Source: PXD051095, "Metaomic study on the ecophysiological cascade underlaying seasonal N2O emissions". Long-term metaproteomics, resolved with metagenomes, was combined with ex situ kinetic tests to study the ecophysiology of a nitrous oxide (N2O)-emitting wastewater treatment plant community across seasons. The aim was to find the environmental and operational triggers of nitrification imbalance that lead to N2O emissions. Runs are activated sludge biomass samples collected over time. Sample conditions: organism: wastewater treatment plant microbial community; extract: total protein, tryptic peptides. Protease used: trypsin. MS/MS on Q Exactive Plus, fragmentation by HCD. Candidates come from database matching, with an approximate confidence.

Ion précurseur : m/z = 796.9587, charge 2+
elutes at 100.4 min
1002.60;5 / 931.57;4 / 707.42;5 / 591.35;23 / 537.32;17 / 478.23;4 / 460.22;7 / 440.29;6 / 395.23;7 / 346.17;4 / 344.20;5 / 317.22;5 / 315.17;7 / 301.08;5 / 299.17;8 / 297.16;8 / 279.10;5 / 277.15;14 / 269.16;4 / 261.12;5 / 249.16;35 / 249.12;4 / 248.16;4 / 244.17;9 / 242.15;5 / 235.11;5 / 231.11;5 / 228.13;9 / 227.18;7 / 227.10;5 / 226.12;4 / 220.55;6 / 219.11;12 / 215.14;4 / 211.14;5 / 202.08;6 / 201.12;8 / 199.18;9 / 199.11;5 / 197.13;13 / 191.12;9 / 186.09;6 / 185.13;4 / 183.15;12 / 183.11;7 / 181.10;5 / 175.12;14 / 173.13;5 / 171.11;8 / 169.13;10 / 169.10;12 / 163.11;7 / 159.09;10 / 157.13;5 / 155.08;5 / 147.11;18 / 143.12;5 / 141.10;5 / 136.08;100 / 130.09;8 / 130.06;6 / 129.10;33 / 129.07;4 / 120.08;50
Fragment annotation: F immonium = 120.08, internal AG = 129.07, y1-H2O = 129.10, y1-NH3 = 130.09, Y immonium = 136.08, internal AV-CO = 143.12, y1 = 147.11, internal IA-CO = 157.13, internal PV-CO = 169.13, internal AV = 171.11, internal SI-CO = 173.13, internal SI-H2O = 183.11, internal IP-CO = 183.15, internal IA = 185.13, internal PV = 197.13, internal SI = 201.12, internal NS = 202.08, internal IP = 211.14, internal IN = 228.13, internal FT-H2O = 231.11, internal IAG = 242.15, y2 = 248.16, internal FT = 249.12, a2 = 249.16, b2 = 277.15, internal INS-H2O = 297.16, internal AGAV = 299.17, internal INS = 315.17, internal PVF = 344.20, y3 = 395.23, b4-H2O = 460.22, b4 = 478.23, y5 = 591.35, y9 = 931.57, y10 = 1002.60
Peptide: YINSIAGAVIPVFTK
Posterior probability: 0.99
Modifications: none; Molecular formula: C76H121N17O20; Calculated mass: 1591.8974 Da; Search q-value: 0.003; Neutral mass: 1591.903 Da; Residues whose order the peaks leave open: Y1-I2, N3-S4, G7-I10, P11-V12